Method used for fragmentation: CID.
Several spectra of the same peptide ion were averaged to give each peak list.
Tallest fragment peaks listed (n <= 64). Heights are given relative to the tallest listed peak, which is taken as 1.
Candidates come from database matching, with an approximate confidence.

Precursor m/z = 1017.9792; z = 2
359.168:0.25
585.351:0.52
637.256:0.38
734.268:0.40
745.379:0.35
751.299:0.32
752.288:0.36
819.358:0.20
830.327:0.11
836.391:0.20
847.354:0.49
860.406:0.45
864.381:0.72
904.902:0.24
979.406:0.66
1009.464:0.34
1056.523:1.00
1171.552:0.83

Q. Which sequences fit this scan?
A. {"LNMYDNIDPVDC(+57.02)PVELK": "99%"}

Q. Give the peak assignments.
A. 1056.52 y9, 1171.55 y10, 864.38 b7, 979.41 b8, 585.35 y5, 847.35 b7-NH3, 860.41 y7, 734.27 b6-NH3, 637.26 b5, 745.38 y6, 751.30 b6, 359.17 b3, 836.39 a7

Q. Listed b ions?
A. b3, b5, b6, b7 and b8.

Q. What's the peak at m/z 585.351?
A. The ion y5 accounts for m/z 585.351: the last 5 residues (PVELK), charge 1+.

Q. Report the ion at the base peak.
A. m/z 1056.523 represents y9, namely the last 9 residues (PVDCPVELK), charge 1+.

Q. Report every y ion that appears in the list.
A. y5, y6, y7, y9 and y10.